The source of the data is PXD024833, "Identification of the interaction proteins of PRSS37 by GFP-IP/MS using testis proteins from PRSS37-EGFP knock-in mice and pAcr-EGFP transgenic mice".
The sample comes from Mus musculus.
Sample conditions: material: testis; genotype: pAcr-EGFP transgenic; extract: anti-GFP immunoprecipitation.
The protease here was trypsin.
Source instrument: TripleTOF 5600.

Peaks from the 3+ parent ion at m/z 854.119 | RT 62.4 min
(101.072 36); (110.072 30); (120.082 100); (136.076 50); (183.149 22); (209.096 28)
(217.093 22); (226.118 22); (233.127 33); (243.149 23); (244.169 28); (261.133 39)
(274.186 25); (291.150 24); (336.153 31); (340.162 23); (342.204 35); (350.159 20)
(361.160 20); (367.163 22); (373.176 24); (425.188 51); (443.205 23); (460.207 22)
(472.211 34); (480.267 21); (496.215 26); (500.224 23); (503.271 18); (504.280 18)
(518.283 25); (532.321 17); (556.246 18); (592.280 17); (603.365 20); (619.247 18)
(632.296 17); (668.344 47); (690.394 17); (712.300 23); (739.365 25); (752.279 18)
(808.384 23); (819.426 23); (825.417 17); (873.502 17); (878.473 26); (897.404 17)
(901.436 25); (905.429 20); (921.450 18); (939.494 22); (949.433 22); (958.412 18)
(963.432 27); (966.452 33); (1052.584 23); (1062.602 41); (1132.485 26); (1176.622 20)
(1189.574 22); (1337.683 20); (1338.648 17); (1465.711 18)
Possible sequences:
* AKFDNNYLITGFNPILAHASEPK 90%
Formula: C118H178N30O34; Intensity explained: 29%; Cleavages seen: 6 of 22; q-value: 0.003; Protein match: Tudor domain-containing protein 6 (Tdrd6, P61407); Residues: 1807-1829; Species: Mus musculus; Order not fixed by the main ion series: A1-L8, I9-F12, P14-L16, H18-E21, P22-K23
Interpreted peaks: 110.07 -> immonium H; 120.08 -> immonium F; 136.08 -> immonium Y; 244.17 -> y2; 443.21 -> y4-NH3; 504.28 -> int. NYLI; 532.32 -> int. PILAH; 603.37 -> int. PILAHA; 668.34 -> y6; 739.37 -> y7; 949.43 -> b8-NH3; 966.45 -> b8; 1062.60 -> y10; 1176.62 -> y11